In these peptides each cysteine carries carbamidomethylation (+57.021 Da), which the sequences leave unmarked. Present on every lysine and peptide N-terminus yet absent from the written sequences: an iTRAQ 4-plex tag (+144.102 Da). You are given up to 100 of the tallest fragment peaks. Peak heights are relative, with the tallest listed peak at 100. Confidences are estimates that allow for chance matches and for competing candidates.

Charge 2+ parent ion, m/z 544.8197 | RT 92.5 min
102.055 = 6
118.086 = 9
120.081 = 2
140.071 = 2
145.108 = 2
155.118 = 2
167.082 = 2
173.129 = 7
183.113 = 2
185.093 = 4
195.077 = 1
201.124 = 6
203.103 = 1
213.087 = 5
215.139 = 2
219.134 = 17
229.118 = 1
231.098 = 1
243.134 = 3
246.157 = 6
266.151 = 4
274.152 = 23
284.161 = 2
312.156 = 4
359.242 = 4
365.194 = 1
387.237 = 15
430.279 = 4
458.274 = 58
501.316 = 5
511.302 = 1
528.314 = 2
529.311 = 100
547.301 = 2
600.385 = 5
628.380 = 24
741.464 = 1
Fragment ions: y1 (118.086), y2 (219.134), b1 (274.152), b2 (387.237), b3 (458.274), b4 (529.311), b5 (628.380), b6 (741.464), y2-H2O (201.124), b4-H2O (511.302), a1 (246.157), a2 (359.242), a3 (430.279), a4 (501.316), a5 (600.385), internal ET-CO (203.103), internal ET-H2O (213.087), internal IE-CO (215.139), internal ET (231.098), internal IE (243.134), E immonium (102.055), intact tag (145.108)
Match: EIAAVIETV
Assignment confidence: 99%
Not ruled out: -
Molecular formula: C46[13C]3H85N10[15N]O16; Monoisotopic mass: 1087.6247 Da; Error: +0.2 ppm; Intensity explained: 89%; Bonds covered: 8 of 8; Source protein: COMM domain-containing protein 6 (COMMD6, Q7Z4G1); Measured neutral mass: 1087.625 Da; Stretches of unproven order: none

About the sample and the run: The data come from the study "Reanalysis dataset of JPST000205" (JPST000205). Material from Homo sapiens was analysed. Sample conditions: strain: HCT116; material: cells; health: colorectal cancer; itraq mix: metastatic clone (116, 117) vs non-metastatic parent clone (114, 115). The protein sample was treated with trypsin for digestion. The peptides were measured on LTQ Orbitrap Velos.